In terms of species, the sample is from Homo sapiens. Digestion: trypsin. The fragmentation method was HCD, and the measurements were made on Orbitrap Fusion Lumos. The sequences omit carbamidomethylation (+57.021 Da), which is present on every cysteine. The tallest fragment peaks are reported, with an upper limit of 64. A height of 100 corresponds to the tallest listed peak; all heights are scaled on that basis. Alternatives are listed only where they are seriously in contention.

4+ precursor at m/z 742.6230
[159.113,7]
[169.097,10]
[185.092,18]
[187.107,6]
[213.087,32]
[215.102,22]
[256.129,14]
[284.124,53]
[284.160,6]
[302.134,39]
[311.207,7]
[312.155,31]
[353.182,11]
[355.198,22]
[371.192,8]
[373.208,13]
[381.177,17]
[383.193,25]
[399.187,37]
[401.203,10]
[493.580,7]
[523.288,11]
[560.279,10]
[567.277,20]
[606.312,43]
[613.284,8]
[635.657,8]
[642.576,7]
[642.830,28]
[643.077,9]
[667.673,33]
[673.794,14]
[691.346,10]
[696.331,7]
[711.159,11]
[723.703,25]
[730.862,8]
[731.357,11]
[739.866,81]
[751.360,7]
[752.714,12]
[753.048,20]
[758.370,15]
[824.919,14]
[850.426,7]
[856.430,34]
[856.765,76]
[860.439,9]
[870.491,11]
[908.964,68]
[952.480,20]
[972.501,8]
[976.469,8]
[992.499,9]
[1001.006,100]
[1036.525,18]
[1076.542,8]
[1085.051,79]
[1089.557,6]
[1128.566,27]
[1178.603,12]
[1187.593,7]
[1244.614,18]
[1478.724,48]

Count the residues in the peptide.
Its length is 29 residues.

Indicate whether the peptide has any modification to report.
No modification to report.

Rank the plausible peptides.
VDSVPDVSPAPSPAGIPHGSQTIGNHFQR
ID confidence: almost certain
Competing matches: none in contention

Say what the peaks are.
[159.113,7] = none
[169.097,10] = internal-PA
[185.092,18] = internal-SP
[187.107,6] = a_2
[213.087,32] = internal-PD
[215.102,22] = b_2
[256.129,14] = internal-SPA
[284.124,53] = b_3-18
[284.160,6] = internal-SVP
[302.134,39] = b_3
[311.207,7] = none
[312.155,31] = internal-VPD
[353.182,11] = internal-SPAP
[355.198,22] = internal-VSPA
[371.192,8] = none
[373.208,13] = a_4
[381.177,17] = none
[383.193,25] = b_4-18
[399.187,37] = internal-DSVP
[401.203,10] = b_4
[493.580,7] = y_13^3+
[523.288,11] = internal-PSPAGI
[560.279,10] = none
[567.277,20] = internal-PDVSPA
[606.312,43] = y_17^3+
[613.284,8] = b_6
[635.657,8] = none
[642.576,7] = none
[642.830,28] = none
[643.077,9] = none
[667.673,33] = y_19^3+
[673.794,14] = none
[691.346,10] = y_12^2+
[696.331,7] = none
[711.159,11] = none
[723.703,25] = y_21^3+
[730.862,8] = y_13-18^2+
[731.357,11] = y_13-17^2+
[739.866,81] = y_13^2+
[751.360,7] = none
[752.714,12] = y_22^3+
[753.048,20] = y_22^3+ 13C
[758.370,15] = y_6
[824.919,14] = y_15^2+
[850.426,7] = none
[856.430,34] = y_25^3+
[856.765,76] = y_25^3+ 13C
[860.439,9] = y_16^2+
[870.491,11] = none
[908.964,68] = y_17^2+
[952.480,20] = y_18^2+
[972.501,8] = y_8
[976.469,8] = none
[992.499,9] = y_19-17^2+
[1001.006,100] = y_19^2+
[1036.525,18] = y_20^2+
[1076.542,8] = y_21-17^2+
[1085.051,79] = y_21^2+
[1089.557,6] = none
[1128.566,27] = y_22^2+
[1178.603,12] = none
[1187.593,7] = y_10
[1244.614,18] = y_11
[1478.724,48] = y_13

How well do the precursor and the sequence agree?
theoretical_mz=742.6231; error=-0.2 ppm.